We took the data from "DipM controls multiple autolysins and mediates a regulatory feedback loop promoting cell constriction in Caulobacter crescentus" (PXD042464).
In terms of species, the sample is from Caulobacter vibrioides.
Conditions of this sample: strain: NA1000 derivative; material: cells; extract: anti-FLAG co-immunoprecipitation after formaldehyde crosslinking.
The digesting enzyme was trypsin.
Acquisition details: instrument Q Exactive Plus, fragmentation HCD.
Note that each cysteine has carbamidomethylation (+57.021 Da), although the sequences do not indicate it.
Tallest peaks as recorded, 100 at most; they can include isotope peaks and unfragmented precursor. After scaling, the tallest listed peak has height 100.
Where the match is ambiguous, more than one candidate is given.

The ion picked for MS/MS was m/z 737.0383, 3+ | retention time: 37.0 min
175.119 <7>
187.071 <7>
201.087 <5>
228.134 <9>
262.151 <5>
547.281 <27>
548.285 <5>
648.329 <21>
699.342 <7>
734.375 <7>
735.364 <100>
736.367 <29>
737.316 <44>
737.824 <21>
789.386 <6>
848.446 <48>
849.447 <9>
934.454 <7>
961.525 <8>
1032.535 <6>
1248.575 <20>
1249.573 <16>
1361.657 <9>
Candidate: VKVGEDAYGEEALISTGEVSR (90%)
Mods: none | Chemical formula: C94H153N25O36 | Calculated mass: 2208.0910 Da | Backbone bonds with an ion: 7 of 20 | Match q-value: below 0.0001 | Protein: Arginine N-succinyltransferase, beta chain (CCNA_01678, A0A0H3CA03) | Location: 277-297 | Organism: Caulobacter vibrioides | Precursor neutral mass: 2208.093 Da | Order not fixed by the main ion series: V1-A12, G17-V19
Assignments:
* 175.119 = y1
* 187.071 = int GE
* 201.087 = int EA
* 262.151 = y2
* 547.281 = y5
* 548.285 = y5 M+1
* 648.329 = y6
* 735.364 = y7
* 736.367 = y7 M+1
* 848.446 = y8
* 849.447 = y8 M+1
* 961.525 = y9
* 1248.575 = b12
* 1249.573 = b12 M+1
* 1361.657 = b13